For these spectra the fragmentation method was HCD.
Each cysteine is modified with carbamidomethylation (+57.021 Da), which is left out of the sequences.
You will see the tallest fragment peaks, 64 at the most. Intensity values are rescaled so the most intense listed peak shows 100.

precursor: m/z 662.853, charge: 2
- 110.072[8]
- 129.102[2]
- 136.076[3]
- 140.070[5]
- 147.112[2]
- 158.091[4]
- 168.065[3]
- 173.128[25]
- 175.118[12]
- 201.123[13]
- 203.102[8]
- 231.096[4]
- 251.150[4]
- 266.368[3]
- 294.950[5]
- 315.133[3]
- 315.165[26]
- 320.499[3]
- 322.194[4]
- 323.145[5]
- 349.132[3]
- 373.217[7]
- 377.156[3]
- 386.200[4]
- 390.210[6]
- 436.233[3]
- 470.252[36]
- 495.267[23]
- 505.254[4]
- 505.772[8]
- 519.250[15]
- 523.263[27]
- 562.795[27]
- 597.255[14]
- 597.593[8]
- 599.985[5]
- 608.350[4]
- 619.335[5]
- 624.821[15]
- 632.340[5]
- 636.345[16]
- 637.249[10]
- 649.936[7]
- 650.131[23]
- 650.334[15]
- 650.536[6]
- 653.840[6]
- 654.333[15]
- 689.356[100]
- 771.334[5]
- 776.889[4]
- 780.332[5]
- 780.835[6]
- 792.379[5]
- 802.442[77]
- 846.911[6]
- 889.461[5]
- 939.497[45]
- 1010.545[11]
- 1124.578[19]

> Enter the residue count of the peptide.
Residue count: 12.

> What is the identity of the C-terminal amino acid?
That is arginine (R).

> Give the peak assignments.
y1 at 175.118 | y3 at 390.210 | y4 at 519.250 | y5 at 632.340 | y6 at 689.356 | y7 at 802.442 | y8 at 939.497 | y8²⁺ at 470.252 | y9 at 1010.545 | y9²⁺ at 505.772 | y10 at 1124.578 | y10²⁺ at 562.795 | y11²⁺ at 619.335 | b2 at 201.123 | b3 at 315.165 | b4 at 386.200 | b5 at 523.263 | b6 at 636.345 | y1-NH3 at 158.091 | b5-H2O at 505.254 | a2 at 173.128 | a5 at 495.267 | a6 at 608.350 | p-H2O²⁺ at 653.840 | p-NH3²⁺ at 654.333 | internal HL at 251.150 | internal NAH at 323.145 | immonium H at 110.072

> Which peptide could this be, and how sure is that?
SINAHLGIEQSR (confidence 0.99)